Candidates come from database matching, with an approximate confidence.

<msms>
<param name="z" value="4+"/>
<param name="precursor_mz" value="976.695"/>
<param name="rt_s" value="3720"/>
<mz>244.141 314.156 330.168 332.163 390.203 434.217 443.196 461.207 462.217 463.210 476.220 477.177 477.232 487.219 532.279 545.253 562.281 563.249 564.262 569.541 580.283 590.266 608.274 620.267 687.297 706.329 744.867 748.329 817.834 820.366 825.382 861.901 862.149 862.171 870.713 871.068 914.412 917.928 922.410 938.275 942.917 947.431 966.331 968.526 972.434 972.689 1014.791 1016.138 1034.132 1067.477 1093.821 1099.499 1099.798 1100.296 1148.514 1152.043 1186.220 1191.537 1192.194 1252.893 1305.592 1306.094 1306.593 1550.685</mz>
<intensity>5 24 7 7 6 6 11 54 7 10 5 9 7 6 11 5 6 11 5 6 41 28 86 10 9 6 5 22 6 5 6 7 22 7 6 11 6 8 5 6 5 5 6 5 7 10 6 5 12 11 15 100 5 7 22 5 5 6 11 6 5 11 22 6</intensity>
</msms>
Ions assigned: 1099.50 [y31+++] | 608.27 [b5] | 461.21 [b4] | 580.28 [a5] | 590.27 [b5-H2O] | 314.16 [b3-H2O] | 748.33 [y5] | 1148.51 [y32+++] | 1306.59 [y24++ 13C2] | 443.20 [b4-H2O] | 1306.09 [y24++ 13C] | 972.69 [precursor-NH3++++ 13C] | 620.27 [y4] | 972.43 [precursor-NH3++++] | 477.23 [internal SLEF] | 330.17 [internal SLE] | 332.16 [b3] | 914.41 [y16-H2O++] | 1191.54 [y33+++] | 390.20 [internal LEF] | 1305.59 [y24++]
Match: MSLEFPTGDSTQPN(+0.98)GGLSHTGTPKPSGVQMDQPC(+71.04)C(+71.04)R (40%)
Neutral mass: 3902.751 Da

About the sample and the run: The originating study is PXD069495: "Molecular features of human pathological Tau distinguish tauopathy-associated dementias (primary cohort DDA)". Species of origin: Homo sapiens. Recorded for this sample: material: cerebral cortex; clinical group: chronic traumatic encephalopathy; extract: sarkosyl-insoluble fraction. Digestion enzyme: trypsin. Spectra from timsTOF Pro.